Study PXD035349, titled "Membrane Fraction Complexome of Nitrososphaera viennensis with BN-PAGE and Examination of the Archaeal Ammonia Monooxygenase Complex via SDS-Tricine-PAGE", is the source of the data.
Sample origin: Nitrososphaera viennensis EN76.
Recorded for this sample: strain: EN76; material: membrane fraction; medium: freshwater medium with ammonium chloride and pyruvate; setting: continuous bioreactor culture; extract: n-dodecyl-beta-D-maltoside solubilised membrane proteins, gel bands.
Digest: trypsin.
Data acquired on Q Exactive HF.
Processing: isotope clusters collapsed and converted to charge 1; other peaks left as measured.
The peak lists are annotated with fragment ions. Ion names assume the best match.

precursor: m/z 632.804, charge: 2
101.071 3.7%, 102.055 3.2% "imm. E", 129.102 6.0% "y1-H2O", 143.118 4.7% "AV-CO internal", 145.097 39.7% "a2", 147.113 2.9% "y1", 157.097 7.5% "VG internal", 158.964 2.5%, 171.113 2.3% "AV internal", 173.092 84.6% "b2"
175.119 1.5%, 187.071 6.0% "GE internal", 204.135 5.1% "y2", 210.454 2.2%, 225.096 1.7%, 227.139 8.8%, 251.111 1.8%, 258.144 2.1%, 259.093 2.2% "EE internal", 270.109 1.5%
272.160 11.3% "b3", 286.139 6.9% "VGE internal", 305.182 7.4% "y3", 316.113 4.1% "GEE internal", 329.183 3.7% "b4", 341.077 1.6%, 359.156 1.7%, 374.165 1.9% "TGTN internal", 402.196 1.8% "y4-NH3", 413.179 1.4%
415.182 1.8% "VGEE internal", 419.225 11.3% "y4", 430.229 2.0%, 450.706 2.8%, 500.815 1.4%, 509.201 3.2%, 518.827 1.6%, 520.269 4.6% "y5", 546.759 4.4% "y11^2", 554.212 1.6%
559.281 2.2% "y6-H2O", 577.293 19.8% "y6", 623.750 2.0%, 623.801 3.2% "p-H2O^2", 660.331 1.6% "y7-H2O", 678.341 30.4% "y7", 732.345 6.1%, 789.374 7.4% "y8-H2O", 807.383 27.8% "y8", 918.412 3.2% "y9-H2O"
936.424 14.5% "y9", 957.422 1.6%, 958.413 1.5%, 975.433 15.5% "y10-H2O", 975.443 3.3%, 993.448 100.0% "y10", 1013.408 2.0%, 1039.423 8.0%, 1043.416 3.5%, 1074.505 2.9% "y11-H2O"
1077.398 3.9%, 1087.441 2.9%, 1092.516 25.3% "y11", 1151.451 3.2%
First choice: TAVGEETGTNTGK
Estimated probability: 99%
Matched intensity: 85%
Organism: Nitrososphaera viennensis
Precursor neutral mass: 1263.593 Da
Order taken from the database: T1-A2